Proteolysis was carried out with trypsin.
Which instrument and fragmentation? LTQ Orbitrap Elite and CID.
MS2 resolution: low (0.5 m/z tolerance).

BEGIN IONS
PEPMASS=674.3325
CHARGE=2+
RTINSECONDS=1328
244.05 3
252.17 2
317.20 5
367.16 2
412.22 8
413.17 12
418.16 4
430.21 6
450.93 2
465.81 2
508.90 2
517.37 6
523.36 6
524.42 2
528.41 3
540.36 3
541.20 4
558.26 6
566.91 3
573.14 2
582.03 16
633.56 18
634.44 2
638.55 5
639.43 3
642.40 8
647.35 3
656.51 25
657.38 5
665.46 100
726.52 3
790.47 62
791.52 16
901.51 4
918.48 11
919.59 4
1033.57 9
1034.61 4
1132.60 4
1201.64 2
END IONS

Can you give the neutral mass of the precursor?
Computed: 1346.650 Da. Method: (m/z − 1.00728) × 2.

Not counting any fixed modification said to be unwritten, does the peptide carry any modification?
Yes: oxidation on M7.

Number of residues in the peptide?
The peptide has 12 residues.

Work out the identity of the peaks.
y3 +GLK (317.20), y4 +T (418.16), y7 +PM(+15.99)Q (790.47), y8 +Q (918.48), y9 +D (1033.57), y9++ (517.37), y10 +V (1132.60), y10++ (566.91), b4 (430.21), b5 +Q (558.26), y5-H2O (528.41), y8-NH3 (901.51), b4-H2O (412.22), b4-NH3 (413.17), b5-H2O (540.36), b5-NH3 (541.20), prec-H2O++ (665.46), y7 isotope (791.52), y8 isotope (919.59), y9 isotope (1034.61)

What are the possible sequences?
{"QSVDQPM(+15.99)QTGLK": "almost certain, 99%"}

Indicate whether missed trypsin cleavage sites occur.
The peptide contains none.